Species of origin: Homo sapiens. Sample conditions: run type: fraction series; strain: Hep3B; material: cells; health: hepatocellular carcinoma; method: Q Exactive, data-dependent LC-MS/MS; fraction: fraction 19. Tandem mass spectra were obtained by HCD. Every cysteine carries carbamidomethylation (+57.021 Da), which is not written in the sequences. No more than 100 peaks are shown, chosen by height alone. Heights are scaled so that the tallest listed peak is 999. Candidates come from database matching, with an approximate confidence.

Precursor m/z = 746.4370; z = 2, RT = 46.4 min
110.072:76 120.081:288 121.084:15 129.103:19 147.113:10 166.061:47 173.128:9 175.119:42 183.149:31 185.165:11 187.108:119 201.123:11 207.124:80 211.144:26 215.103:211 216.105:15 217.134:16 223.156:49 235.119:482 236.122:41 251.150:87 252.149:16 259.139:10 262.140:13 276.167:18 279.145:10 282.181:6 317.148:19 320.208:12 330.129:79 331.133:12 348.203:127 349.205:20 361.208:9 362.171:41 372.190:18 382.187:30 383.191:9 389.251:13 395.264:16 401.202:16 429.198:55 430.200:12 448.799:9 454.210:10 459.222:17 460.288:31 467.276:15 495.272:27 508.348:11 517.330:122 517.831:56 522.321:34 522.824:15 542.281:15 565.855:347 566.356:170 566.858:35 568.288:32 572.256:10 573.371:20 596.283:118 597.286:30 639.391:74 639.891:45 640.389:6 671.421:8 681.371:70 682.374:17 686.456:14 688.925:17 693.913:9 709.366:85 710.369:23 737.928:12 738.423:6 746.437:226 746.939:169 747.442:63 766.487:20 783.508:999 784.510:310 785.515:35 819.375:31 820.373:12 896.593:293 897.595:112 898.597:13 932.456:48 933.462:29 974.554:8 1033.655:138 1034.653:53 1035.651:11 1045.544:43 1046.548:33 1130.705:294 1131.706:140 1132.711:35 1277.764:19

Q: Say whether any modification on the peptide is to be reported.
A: None to report.

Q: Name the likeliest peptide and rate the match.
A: DVFPHLPLIAITR, secure, 99%

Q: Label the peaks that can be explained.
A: y1 (175.119); y2 (276.167); y3 (389.251); y4 (460.288); y5 (573.371); y6 (686.456); y7 (783.508); y8 (896.593); y8 2+ (448.799); y9 (1033.655); y9 2+ (517.330); y10 (1130.705); y10 2+ (565.855); y11 (1277.764); y11 2+ (639.391); y12 2+ (688.925); b2 (215.103); b3 (362.171); b4 (459.222); b5 (596.283); b6 (709.366); y2-NH3 (259.139); y7-NH3 (766.487); a2 (187.108); a5 (568.288); a6 (681.371); precursor-NH3 2+ (737.928); precursor 2+ (746.437); int(LP-CO) (183.149); int(PH-CO) (207.124); int(LP) (211.144); int(HL-CO) (223.156); int(PH) (235.119); int(HL) (251.150); int(PHL) (348.203); int(FPH) (382.187); int(PLIA) (395.264); int(FPHL) (495.272); int(PLIAI) (508.348); int(PHLPLI) (671.421); imm. H (110.072); imm. F (120.081); imm. F 13C (121.084); b2 13C (216.105); int(PH) 13C (236.122); int(PHL) 13C (349.205); int(FPH) 13C (383.191); y9 2+ 13C (517.831); y10 2+ 13C (566.356); y10 2+ 13C2 (566.858); b5 13C (597.286); y11 2+ 13C (639.891); y11 2+ 13C2 (640.389); a6 13C (682.374); b6 13C (710.369); precursor 2+ 13C (746.939); precursor 2+ 13C2 (747.442); y7 13C (784.510); y7 13C2 (785.515); y8 13C (897.595); y8 13C2 (898.597); y9 13C (1034.653); y9 13C2 (1035.651); y10 13C (1131.706); y10 13C2 (1132.711)

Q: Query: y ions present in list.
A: y1, y2, y3, y4, y5, y6, y7, y8, y9, y10, y11 and y12.

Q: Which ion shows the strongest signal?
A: At m/z 783.508 the ion is y7, which denotes the last 7 residues (PLIAITR), charge 1+.